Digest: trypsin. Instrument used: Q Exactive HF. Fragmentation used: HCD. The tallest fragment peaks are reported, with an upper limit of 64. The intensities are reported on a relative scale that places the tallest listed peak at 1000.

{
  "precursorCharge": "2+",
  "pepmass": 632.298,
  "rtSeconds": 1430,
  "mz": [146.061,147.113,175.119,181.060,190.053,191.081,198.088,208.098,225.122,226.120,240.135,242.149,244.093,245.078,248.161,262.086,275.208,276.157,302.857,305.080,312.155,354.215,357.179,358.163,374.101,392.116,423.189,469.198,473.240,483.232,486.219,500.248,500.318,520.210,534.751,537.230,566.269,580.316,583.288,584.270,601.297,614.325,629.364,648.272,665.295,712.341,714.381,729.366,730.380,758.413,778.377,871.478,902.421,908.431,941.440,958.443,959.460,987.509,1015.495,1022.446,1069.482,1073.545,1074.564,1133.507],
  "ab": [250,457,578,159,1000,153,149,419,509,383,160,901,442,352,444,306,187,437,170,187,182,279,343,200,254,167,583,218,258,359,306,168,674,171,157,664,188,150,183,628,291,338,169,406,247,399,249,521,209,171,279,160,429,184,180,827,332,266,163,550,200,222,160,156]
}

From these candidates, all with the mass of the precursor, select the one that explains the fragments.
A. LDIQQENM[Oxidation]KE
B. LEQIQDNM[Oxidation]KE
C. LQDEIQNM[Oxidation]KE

Option C: LQDEIQNM[Oxidation]KE. How many b and y ions does each candidate match? 3 for A, 3 for B and 9 for C.

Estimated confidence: 0.99
Marked peaks:
y2 276.157
y3 423.189
y4 537.230
y5 665.295
y6 778.377
y8 1022.446
b2 242.149
b3 357.179
b4 486.219
y4-NH3 520.210
y5-CH4SO 601.297
y5-NH3 648.272
y6-CH4SO 714.381
y8-CH4SO 958.443
b2-NH3 225.122
b4-NH3 469.198
DEI internal 358.163